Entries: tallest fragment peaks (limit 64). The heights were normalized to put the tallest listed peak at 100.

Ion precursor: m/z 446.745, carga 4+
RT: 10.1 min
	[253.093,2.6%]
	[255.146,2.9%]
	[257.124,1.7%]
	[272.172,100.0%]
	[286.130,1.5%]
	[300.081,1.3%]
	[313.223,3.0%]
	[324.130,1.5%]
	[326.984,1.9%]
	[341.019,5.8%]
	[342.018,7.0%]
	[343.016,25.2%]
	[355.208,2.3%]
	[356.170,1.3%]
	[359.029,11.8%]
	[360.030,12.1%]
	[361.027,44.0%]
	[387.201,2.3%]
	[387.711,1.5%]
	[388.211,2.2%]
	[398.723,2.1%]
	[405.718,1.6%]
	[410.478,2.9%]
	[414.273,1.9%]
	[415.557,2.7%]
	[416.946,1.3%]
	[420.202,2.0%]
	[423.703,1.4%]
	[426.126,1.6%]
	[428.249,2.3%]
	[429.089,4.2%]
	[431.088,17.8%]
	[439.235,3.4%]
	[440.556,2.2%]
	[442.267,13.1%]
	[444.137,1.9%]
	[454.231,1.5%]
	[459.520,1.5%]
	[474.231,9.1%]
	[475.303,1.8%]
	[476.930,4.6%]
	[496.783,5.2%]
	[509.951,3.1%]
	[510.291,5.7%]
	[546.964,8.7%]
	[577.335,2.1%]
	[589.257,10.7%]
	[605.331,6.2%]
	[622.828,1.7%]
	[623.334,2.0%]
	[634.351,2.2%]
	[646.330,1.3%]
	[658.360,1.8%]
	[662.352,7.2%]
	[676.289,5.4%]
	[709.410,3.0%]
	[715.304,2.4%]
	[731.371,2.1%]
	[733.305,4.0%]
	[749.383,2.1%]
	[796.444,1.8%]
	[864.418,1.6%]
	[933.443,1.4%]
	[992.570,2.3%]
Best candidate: GAQVIAHDPVSPHTAKR
Assignment confidence: 0.90
Lower-ranked matches: nothing close
Chemical formula: C77H126N26O23; Calculated monoisotopic mass: 1782.9489 Da; Intensity explained: 10%; Bond coverage: 8 of 16; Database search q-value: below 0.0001; Precursor neutral mass: 1782.951 Da
Fragment ions: {"y_4+": 475.303, "y_6+": 709.410, "y_6++": 355.208, "y_7+": 796.444, "y_7++": 398.723, "y_9+": 992.570, "y_9++": 496.783, "y_11++": 622.828, "y_11+++": 415.557, "y_12++": 658.360, "y_12+++": 439.235, "y_13+++": 476.930, "y_14+++": 509.951, "b_3+": 257.124, "b_13-H2O++": 646.330, "y_11++ M+1": 623.334}
Likely interfering peptide: KIAEYGSDSDPR/3 at m/z 446.55, with y_2+ 272.172, b_3+ 313.223, y_3+ 387.201, b_4+ 442.267, y_4+ 474.231, y_5+ 589.257, b_5+ 605.331, b_6+ 662.352, y_6+ 676.289, b_7+ 749.383

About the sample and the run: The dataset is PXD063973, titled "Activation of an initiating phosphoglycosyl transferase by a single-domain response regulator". Sample source (organism): Myxococcus xanthus DK 1622. The sample: strain: DK1622 background; material: cells. Proteins were subjected to digestion with trypsin. Spectra from Orbitrap Exploris 480, fragmentation method HCD.